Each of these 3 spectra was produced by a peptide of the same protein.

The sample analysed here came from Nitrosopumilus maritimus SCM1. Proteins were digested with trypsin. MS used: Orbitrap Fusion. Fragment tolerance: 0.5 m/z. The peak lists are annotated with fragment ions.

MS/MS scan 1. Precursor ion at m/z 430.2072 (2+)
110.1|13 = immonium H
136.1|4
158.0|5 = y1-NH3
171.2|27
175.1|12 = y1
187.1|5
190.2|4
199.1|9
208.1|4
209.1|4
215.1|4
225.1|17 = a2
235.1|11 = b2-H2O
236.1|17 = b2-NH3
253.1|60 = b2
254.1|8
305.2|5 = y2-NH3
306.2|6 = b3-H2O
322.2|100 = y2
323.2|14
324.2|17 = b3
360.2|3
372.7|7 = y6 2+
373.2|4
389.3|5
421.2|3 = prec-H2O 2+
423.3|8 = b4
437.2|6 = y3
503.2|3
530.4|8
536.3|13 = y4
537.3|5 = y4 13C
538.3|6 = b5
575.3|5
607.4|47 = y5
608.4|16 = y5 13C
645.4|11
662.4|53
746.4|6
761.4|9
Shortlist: {"DHAVDFR": "99%"}

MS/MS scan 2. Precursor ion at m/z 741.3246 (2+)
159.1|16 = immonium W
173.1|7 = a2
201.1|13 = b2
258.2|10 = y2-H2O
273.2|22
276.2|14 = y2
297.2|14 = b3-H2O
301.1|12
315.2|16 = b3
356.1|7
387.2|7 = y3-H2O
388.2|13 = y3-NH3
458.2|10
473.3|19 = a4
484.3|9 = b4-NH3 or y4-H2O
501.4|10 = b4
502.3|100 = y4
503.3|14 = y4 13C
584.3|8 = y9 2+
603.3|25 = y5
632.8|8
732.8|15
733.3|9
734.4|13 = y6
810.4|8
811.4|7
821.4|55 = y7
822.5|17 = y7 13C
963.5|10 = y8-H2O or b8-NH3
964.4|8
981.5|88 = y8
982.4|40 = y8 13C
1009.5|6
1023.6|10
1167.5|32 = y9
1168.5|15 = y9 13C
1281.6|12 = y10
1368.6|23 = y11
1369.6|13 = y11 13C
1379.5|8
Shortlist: {"ISNWC(cam)SMTPEEK": "99%"}

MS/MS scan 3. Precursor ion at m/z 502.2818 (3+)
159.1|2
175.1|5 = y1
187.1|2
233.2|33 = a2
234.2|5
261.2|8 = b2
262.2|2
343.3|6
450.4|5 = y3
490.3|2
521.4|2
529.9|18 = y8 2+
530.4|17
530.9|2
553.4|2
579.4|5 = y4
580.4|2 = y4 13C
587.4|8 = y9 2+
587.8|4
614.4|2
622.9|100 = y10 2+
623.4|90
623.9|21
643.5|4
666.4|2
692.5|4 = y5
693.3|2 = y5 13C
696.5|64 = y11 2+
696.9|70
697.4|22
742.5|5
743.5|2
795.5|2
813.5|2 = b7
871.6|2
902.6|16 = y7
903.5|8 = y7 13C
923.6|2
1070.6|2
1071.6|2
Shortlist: {"LFADRPILEQFR": "99%"}

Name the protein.
Periplasmic ligand-binding sensor protein (Nmar_0363, A9A475).

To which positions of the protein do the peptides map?
LFADRPILEQFR (176-187), DHAVDFR (229-235), ISNWCSMTPEEK (329-340).

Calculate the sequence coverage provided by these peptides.
31/528 residues (6%).